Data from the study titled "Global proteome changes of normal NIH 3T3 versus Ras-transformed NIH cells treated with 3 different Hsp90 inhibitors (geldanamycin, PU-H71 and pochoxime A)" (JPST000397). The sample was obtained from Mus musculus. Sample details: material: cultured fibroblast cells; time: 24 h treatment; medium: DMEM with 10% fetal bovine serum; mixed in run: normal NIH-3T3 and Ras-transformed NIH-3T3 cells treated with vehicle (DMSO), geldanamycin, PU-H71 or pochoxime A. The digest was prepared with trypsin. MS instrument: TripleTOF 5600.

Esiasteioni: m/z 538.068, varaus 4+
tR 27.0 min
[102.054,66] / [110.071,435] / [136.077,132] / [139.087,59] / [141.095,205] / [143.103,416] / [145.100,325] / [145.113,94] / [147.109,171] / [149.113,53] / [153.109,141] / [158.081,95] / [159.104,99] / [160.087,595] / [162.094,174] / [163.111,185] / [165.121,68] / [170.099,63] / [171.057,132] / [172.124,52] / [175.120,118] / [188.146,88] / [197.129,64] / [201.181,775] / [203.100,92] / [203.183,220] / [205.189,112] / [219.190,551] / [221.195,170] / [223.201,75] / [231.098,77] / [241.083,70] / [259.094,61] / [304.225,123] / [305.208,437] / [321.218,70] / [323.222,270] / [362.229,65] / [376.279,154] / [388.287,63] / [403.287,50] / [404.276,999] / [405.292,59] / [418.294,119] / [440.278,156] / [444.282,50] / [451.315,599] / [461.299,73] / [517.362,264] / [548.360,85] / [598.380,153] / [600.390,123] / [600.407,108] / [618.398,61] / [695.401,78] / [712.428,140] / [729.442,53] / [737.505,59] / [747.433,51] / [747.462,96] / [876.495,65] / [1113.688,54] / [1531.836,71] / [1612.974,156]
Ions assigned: y1 = 451.315, y2 = 598.380, y3 = 712.428, y7 = 1531.836, b1 = 404.276, b2 = 517.362, b3 = 618.398, b4 = 747.462, b5 = 876.495, y3-NH3 = 695.401, b3-H2O = 600.407, b4-H2O = 729.442, a1 = 376.279, imm E = 102.054, tag ion = 305.208
Ranking:
1. [+304.2054]-VITEEEK[+304.2054]NFK[+304.2054] | 99%
Modified residues: an iTRAQ 8-plex tag on the N-terminus, an iTRAQ 8-plex tag on K7 and an iTRAQ 8-plex tag on K10
Chemical formula: C76[13C]21H161N22[15N]3O28
Calculated monoisotopic mass: 2148.2558 Da
Matched intensity: 31%
Cleavages seen: 8 of 9
Residues whose order the peaks leave open: E6-K7